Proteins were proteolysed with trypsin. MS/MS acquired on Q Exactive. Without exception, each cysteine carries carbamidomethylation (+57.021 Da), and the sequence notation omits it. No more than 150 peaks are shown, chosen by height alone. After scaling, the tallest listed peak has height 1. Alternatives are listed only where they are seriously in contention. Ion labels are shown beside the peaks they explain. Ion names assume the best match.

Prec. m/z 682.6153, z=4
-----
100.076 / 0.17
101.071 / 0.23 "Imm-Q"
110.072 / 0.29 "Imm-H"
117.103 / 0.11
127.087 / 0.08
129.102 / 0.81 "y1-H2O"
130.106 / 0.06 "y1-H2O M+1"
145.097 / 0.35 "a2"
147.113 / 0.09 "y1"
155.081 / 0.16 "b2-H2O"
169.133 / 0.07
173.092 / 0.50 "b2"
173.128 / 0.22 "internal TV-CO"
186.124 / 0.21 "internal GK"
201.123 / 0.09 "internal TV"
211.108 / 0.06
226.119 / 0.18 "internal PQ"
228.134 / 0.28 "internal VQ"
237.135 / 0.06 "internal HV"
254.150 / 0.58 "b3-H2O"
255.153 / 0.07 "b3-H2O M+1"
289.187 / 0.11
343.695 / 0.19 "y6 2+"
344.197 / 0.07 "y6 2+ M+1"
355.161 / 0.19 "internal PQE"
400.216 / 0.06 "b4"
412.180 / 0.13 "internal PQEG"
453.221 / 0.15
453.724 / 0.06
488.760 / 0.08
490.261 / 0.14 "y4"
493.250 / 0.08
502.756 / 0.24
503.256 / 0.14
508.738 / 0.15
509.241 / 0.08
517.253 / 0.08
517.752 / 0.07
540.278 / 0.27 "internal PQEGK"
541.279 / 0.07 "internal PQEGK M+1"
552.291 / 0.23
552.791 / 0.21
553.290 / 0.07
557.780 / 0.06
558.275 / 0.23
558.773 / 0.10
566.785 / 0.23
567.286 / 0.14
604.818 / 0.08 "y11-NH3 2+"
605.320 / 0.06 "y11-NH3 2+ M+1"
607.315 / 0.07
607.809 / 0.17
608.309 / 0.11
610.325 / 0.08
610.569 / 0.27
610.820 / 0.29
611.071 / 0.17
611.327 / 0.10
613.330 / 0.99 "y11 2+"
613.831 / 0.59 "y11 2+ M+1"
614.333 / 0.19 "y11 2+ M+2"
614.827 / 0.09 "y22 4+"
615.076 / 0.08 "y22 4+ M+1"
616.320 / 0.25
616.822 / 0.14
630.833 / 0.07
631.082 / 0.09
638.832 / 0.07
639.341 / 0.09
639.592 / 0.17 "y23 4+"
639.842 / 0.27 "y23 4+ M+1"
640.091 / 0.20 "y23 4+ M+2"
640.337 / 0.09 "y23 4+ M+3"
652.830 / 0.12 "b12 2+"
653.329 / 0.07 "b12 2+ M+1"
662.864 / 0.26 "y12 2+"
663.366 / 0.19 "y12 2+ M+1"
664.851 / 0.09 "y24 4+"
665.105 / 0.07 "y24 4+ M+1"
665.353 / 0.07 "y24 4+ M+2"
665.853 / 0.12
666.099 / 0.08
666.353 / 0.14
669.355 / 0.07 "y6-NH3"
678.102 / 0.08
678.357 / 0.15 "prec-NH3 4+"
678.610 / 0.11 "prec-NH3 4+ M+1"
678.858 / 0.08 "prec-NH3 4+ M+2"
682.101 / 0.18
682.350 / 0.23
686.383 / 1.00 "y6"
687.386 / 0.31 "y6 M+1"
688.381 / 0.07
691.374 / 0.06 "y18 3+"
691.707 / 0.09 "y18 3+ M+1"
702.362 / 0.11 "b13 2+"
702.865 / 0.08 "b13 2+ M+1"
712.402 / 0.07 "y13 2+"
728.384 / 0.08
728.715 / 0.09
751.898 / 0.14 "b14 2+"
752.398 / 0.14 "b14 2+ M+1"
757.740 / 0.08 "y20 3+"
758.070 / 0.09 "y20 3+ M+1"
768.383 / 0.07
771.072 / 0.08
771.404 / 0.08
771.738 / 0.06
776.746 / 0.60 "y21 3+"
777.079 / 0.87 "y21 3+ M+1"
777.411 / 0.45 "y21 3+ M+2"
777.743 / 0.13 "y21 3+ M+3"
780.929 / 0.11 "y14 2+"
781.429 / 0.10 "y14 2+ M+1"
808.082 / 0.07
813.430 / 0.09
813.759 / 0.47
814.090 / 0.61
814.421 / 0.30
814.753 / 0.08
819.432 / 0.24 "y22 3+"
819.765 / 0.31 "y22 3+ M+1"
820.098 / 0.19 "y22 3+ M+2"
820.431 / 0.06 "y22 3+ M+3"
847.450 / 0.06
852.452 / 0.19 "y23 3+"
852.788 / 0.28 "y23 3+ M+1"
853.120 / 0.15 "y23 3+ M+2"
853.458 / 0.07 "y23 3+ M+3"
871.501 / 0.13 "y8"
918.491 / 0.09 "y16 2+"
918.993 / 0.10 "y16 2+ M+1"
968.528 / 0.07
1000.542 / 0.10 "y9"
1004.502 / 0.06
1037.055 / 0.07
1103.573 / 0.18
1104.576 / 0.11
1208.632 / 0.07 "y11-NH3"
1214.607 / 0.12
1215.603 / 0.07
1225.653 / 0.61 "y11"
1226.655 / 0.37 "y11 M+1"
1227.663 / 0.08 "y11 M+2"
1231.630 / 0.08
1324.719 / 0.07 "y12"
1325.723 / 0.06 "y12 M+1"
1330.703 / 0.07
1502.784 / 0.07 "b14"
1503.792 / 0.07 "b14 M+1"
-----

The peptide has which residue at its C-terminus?
That is lysine (K).

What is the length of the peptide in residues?
A total of 25 residues.

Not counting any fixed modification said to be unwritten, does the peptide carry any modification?
No modification to report.

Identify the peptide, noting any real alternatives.
ATVQGAQHVFQHVVPQEGKPVTNQK
Reliability: near certain, 99%